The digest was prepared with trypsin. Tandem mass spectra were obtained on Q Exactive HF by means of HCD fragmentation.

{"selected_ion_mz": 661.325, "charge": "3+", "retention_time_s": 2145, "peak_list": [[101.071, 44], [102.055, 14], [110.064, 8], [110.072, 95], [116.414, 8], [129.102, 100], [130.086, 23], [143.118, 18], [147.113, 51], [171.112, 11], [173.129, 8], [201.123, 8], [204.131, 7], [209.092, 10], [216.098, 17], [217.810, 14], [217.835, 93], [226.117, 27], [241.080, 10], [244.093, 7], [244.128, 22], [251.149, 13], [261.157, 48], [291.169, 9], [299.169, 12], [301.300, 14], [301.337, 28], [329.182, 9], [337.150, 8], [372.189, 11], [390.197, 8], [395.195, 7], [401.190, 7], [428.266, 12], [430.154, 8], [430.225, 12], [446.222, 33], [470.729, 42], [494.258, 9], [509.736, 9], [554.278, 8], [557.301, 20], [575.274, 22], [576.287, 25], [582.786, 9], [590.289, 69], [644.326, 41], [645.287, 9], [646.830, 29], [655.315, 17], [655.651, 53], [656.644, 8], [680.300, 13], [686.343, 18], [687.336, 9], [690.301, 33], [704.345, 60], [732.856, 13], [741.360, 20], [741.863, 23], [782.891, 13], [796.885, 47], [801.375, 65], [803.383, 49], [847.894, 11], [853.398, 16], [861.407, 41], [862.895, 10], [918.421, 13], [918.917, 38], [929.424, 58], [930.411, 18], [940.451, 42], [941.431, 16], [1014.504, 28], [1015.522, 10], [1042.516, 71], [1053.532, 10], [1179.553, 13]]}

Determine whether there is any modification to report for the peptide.
No.

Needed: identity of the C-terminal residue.
Lysine, symbol K.

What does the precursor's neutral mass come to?
The neutral mass is 1980.953 Da, from (m/z − 1.00728) × 3.

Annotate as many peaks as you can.
imm Q (101.07), imm E (102.06), imm H (110.07), y1-H2O (129.10), y1-NH3 (130.09), internal-VA-CO (143.12), y1 (147.11), internal-VA (171.11), internal-TV-CO (173.13), internal-TV (201.12), internal-DQ-CO (216.10), internal-DQ (244.09), y2-NH3 (244.13), internal-LH (251.15), y2 (261.16), y3-H2O (372.19), y3 (390.20), b7^2+ (401.19), b4 (428.27), internal-DGQE (430.15), y8^2+ (470.73), b5 (557.30), y5 (575.27), y10-NH3^2+ (582.79), b10^2+ (590.29), b11^2+ (646.83), p-H2O^3+ (655.32), p-NH3^3+ (655.65), b6 (686.34), y6 (690.30), b12^2+ (704.35), b13^2+ (732.86), b14^2+ (796.89), b7 (801.38), y7 (803.38), b15^2+ (861.41), y15^2+ (862.90), b16^2+ (918.42), b8 (929.42), y8 (940.45), b9 (1042.52), y9 (1053.53), b10 (1179.55)

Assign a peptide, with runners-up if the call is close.
RTVAEEDQLHLDGQENK
Conf.: high, 99%

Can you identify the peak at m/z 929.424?
The peak at m/z 929.424 comes from b8, that is, the first 8 residues (RTVAEEDQ), charge 1+.